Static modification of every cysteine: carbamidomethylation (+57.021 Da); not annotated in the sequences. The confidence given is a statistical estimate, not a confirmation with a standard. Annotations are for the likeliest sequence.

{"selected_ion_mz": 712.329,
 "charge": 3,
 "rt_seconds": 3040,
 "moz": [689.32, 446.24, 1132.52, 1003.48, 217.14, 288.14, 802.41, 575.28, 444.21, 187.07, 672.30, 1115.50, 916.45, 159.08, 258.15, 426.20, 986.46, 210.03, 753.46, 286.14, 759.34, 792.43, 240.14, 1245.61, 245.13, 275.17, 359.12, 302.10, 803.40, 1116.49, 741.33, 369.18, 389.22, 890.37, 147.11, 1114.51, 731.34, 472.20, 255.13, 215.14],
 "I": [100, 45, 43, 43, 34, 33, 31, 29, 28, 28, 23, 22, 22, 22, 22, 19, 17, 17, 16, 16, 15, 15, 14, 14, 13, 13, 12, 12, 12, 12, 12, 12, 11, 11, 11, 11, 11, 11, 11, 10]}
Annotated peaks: 147.11 [y1]; 159.08 [a2]; 187.07 [b2]; 217.14 [internal IM-CO]; 245.13 [internal IM]; 258.15 [y2-NH3]; 275.17 [y2]; 286.14 [internal DGI]; 288.14 [y5²⁺]; 302.10 [b3]; 359.12 [b4]; 389.22 [y3]; 444.21 [a5]; 446.24 [y4]; 472.20 [b5]; 575.28 [y5]; 672.30 [y6-NH3]; 689.32 [y6]; 731.34 [a8]; 741.33 [b8-H2O]; 759.34 [b8]; 802.41 [y7]; 890.37 [b9]; 916.45 [y8]; 986.46 [y9-NH3]; 1003.48 [y9]; 1114.51 [b11-H2O]; 1115.50 [y10-NH3]; 1132.52 [b11]; 1245.61 [y11]
Candidates: {"GEDGIMGVMIESNINEGNQK": 0.99}
Modifications: none | Share of listed intensity explained: 84% | Cleavages seen: 15 of 19 | Protein: Phospho-2-dehydro-3-deoxyheptonate aldolase (FUG_LOCUS145574, A0A2H3FI92) | Protein positions: 308-327 | Organism: Gibberella zeae | Residues the ladder does not order: G1-E2, M6-V8, I10-E11

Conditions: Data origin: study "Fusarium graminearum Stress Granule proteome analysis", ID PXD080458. The biological source of the sample is Fusarium graminearum. Sample conditions: extract: stress granule-enriched fraction. Proteins were subjected to digestion with trypsin. Instrument for these spectra: Q Exactive.